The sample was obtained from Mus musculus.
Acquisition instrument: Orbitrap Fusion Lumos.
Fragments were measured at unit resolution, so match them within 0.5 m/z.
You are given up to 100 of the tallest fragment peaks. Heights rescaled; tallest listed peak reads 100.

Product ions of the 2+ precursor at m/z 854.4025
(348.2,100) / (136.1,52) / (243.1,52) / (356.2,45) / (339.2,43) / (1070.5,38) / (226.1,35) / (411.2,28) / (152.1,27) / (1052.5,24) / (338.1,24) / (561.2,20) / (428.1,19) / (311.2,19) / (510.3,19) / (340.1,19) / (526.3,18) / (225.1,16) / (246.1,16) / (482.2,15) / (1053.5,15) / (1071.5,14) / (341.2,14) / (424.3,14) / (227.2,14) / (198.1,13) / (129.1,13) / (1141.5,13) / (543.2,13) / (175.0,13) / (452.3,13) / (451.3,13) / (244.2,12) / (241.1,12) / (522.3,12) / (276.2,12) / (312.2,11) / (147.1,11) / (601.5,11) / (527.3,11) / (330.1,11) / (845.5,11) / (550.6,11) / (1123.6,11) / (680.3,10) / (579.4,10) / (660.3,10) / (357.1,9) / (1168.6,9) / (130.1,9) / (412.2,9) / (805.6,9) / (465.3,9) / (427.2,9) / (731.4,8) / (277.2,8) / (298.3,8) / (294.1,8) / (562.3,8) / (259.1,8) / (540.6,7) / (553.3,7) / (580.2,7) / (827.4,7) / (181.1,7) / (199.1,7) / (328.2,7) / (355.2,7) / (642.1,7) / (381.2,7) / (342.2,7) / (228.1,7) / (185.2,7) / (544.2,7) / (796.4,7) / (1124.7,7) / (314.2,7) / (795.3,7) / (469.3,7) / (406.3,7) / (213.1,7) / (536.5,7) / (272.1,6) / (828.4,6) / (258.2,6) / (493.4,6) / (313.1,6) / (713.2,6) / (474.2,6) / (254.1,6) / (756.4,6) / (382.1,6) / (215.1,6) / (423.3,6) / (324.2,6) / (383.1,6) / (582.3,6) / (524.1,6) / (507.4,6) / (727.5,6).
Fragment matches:
* 147.1 = y1 +K
* 276.2 = y2 +E
* 1168.6 = y10
* 243.1 = b2 +QN
* 356.2 = b3 +L
* 469.3 = b4 +L
* 129.1 = y1-H2O
* 258.2 = y2-H2O
* 259.1 = y2-NH3
* 474.2 = y4-H3PO4
* 561.2 = y5-H3PO4
* 660.3 = y6-H3PO4
* 731.4 = y7-H3PO4
* 423.3 = y8-H3PO4++
* 1070.5 = y10-H3PO4
* 1141.5 = y11-H3PO4
* 225.1 = b2-H2O
* 226.1 = b2-NH3
* 338.1 = b3-H2O
* 339.2 = b3-NH3
* 451.3 = b4-H2O
* 452.3 = b4-NH3
* 522.3 = b5-H2O
* 215.1 = a2
* 328.2 = a3
* 805.6 = parent-H3PO4++
* 357.1 = b3 13C
* 562.3 = y5-H3PO4 13C
What it could be:
1) QNLLAPQNAVSS(ph)EEK (prob. 55%)
2) QNLLAPQNAVS(ph)SEEK (prob. 40%)
Protein: Osteopontin (Spp1, P10923) | Species: Mus musculus | Observed mass: 1706.790 Da